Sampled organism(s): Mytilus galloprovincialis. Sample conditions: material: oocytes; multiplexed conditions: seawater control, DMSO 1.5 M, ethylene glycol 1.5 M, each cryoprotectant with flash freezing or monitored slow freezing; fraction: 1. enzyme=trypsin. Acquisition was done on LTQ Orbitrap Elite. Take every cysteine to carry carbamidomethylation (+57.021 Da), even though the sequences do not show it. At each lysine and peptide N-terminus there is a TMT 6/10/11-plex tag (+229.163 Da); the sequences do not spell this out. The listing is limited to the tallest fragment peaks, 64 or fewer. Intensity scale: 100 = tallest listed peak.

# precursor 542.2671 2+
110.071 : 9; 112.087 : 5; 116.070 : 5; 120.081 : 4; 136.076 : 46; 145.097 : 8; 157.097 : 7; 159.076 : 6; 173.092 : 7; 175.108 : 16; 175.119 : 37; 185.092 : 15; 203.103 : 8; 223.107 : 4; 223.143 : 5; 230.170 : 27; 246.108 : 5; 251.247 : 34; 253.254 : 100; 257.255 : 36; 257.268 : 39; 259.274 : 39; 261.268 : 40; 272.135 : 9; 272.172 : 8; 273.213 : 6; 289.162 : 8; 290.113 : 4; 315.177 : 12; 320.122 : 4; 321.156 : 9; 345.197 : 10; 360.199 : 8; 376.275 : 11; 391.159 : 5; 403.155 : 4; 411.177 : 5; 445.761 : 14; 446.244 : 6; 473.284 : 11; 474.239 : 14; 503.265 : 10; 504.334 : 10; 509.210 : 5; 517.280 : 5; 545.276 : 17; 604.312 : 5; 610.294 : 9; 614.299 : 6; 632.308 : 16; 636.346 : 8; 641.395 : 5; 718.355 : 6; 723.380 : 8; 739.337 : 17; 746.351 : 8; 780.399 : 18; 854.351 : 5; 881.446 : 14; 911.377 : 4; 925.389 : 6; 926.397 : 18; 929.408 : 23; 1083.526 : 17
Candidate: DEASNYR
Probability: 0.95
Molecular formula: C42[13C]4H71N12[15N]O17
Precursor error: +0.1 ppm
Share of listed intensity explained: 29%
Bond coverage: 6 of 6
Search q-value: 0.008
Protein match: Proteasome subunit alpha type (MGAL_10B021000, A0A8B6CYK1)
Position in protein: 94-100
Protein's organism: Mytilus galloprovincialis
Order taken from the database: none
What each peak is:
110.071 : 9 [unassigned]; 112.087 : 5 [imm(R-NH3)]; 116.070 : 5 [unassigned]; 120.081 : 4 [unassigned]; 136.076 : 46 [imm(Y)]; 145.097 : 8 [unassigned]; 157.097 : 7 [unassigned]; 159.076 : 6 [unassigned]; 173.092 : 7 [unassigned]; 175.108 : 16 [unassigned]; 175.119 : 37 [y1]; 185.092 : 15 [unassigned]; 203.103 : 8 [unassigned]; 223.107 : 4 [unassigned]; 223.143 : 5 [unassigned]; 230.170 : 27 [tag ion]; 246.108 : 5 [unassigned]; 251.247 : 34 [unassigned]; 253.254 : 100 [unassigned]; 257.255 : 36 [unassigned]; 257.268 : 39 [unassigned]; 259.274 : 39 [unassigned]; 261.268 : 40 [unassigned]; 272.135 : 9 [unassigned]; 272.172 : 8 [unassigned]; 273.213 : 6 [unassigned]; 289.162 : 8 [unassigned]; 290.113 : 4 [unassigned]; 315.177 : 12 [unassigned]; 320.122 : 4 [unassigned]; 321.156 : 9 [y2-NH3]; 345.197 : 10 [b1]; 360.199 : 8 [unassigned]; 376.275 : 11 [unassigned]; 391.159 : 5 [unassigned]; 403.155 : 4 [unassigned]; 411.177 : 5 [unassigned]; 445.761 : 14 [unassigned]; 446.244 : 6 [a2]; 473.284 : 11 [unassigned]; 474.239 : 14 [b2]; 503.265 : 10 [unassigned]; 504.334 : 10 [unassigned]; 509.210 : 5 [unassigned]; 517.280 : 5 [a3]; 545.276 : 17 [b3]; 604.312 : 5 [a4]; 610.294 : 9 [y5]; 614.299 : 6 [b4-H2O]; 632.308 : 16 [b4]; 636.346 : 8 [unassigned]; 641.395 : 5 [unassigned]; 718.355 : 6 [a5]; 723.380 : 8 [unassigned]; 739.337 : 17 [y6]; 746.351 : 8 [b5]; 780.399 : 18 [unassigned]; 854.351 : 5 [unassigned]; 881.446 : 14 [unassigned]; 911.377 : 4 [unassigned]; 925.389 : 6 [unassigned]; 926.397 : 18 [unassigned]; 929.408 : 23 [unassigned]; 1083.526 : 17 [precursor]